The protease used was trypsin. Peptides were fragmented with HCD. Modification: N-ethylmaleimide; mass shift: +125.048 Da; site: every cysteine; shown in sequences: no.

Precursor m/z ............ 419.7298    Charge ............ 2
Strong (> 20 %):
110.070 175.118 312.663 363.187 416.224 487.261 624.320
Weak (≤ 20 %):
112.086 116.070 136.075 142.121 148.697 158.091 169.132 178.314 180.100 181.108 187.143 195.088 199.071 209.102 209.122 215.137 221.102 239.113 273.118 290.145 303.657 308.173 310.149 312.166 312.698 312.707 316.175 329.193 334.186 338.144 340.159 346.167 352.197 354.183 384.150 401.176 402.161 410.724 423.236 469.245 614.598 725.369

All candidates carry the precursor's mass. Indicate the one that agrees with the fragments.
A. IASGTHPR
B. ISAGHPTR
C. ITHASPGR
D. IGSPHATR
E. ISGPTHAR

Answer: C
How many b and y ions match? 3 for A, 3 for B, 11 for C, 3 for D and 3 for E.

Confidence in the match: 0.99
Fragment annotation: 110.070 (H immonium); 112.086 (R-NH3 immonium); 158.091 (y1-NH3); 175.118 (y1); 181.108 (int(HA-CO)); 187.143 (a2); 209.102 (int(HA)); 215.137 (b2); 221.102 (int(TH-H2O)); 239.113 (int(TH)); 303.657 (y6-H2O 2+); 310.149 (int(THA)); 312.166 (y3-NH3); 312.663 (y6 2+); 329.193 (y3); 334.186 (b3-H2O); 352.197 (b3); 354.183 (y7-H2O 2+); 363.187 (y7 2+); 410.724 (parent-H2O 2+); 416.224 (y4); 423.236 (b4); 487.261 (y5); 624.320 (y6); 725.369 (y7)